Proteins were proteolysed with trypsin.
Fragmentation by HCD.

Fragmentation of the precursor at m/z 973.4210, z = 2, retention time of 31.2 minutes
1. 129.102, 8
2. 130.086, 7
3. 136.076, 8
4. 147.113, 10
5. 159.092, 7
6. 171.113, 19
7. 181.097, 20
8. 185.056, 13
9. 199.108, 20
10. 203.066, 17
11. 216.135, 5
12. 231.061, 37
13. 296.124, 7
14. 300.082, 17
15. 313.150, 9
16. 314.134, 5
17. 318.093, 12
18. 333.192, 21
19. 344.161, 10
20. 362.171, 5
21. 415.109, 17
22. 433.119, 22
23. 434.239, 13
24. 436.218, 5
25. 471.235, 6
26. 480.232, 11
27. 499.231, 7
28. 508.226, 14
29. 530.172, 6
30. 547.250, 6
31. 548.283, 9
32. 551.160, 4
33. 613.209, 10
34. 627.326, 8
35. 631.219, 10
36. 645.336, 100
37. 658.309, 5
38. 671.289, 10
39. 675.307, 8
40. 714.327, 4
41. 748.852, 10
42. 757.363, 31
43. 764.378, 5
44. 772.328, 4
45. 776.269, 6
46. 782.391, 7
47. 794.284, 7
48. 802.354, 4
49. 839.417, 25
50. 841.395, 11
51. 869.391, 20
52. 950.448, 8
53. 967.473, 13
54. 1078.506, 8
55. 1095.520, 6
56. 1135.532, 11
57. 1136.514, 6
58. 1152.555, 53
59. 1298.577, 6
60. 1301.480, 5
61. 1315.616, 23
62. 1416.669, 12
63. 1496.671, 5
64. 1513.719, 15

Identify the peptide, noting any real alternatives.
N(deam)DSDPTYGQQGHPNTWK
Assignment confidence: firm, 99%

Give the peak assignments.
{"y1": 147.113, "y2": 333.192, "y3": 434.239, "y4": 548.283, "y5": 645.336, "y6": 782.391, "y7": 839.417, "y8": 967.473, "y10": 1152.555, "y11": 1315.616, "y11²⁺": 658.309, "y12": 1416.669, "y13": 1513.719, "y13²⁺": 757.363, "b2": 231.061, "b3": 318.093, "b4": 433.119, "b5": 530.172, "b6": 631.219, "b7": 794.284, "y1-H2O": 129.102, "y1-NH3": 130.086, "y5-H2O": 627.326, "y6-H2O": 764.378, "y8-NH3": 950.448, "y9-NH3": 1078.506, "y10-NH3": 1135.532, "y13-NH3²⁺": 748.852, "b3-H2O": 300.082, "b4-H2O": 415.109, "b6-H2O": 613.209, "b7-H2O": 776.269, "a2": 203.066, "int(PT-CO)": 171.113, "int(PT-H2O)": 181.097, "int(PT)": 199.108, "int(DPT-H2O)": 296.124, "int(PNT)": 313.150, "int(DPT)": 314.134, "int(PTY-H2O)": 344.161, "int(PTY)": 362.171, "int(PNTW)": 499.231, "int(PTYGQ)": 547.250, "int(PTYGQQ)": 675.307, "imm Y": 136.076, "imm W": 159.092}

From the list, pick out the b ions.
b2, b3, b4, b5, b6 and b7.

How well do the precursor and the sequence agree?
Since the calculated m/z is 973.4192, the error works out to +1.9 ppm.

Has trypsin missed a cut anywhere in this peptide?
Zero.